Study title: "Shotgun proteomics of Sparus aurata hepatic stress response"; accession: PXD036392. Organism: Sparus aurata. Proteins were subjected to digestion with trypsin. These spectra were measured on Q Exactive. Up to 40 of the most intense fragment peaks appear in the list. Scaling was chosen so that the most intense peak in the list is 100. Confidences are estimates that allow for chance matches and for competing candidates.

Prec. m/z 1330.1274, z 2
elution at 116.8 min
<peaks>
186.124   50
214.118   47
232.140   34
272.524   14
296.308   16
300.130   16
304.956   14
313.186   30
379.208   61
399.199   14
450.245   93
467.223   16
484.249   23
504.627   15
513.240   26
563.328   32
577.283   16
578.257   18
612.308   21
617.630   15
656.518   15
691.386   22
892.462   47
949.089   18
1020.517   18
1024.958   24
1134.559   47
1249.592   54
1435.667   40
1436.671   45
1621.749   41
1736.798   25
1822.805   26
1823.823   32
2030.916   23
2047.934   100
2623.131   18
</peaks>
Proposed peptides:
1. NVVNGQPQSNWWDNQSNQIAFGR (almost certain)
Modified residues: none
Formula: C115H167N37O37
Calculated monoisotopic mass: 2658.2324 Da
Order not fixed by the main ion series: N1-V2, N4-G5, P7-N10, S16-N17, G22-R23
Assigned peaks: 2047.934 (y17) | 450.245 (y4) | 379.208 (y3) | 1249.592 (y11) | 186.124 (a2) | 214.118 (b2) | 892.462 (y8) | 1134.559 (y10) | 1436.671 (y12 M+1) | 1621.749 (y13) | 1435.667 (y12) | 232.140 (y2) | 563.328 (y5) | 313.186 (b3) | 484.249 (b5) | 2030.916 (y17-NH3) | 691.386 (y6) | 612.308 (b6) | 1020.517 (y9) | 300.130 (internal NGQ) | 467.223 (b5-NH3) | 399.199 (internal VNGQ)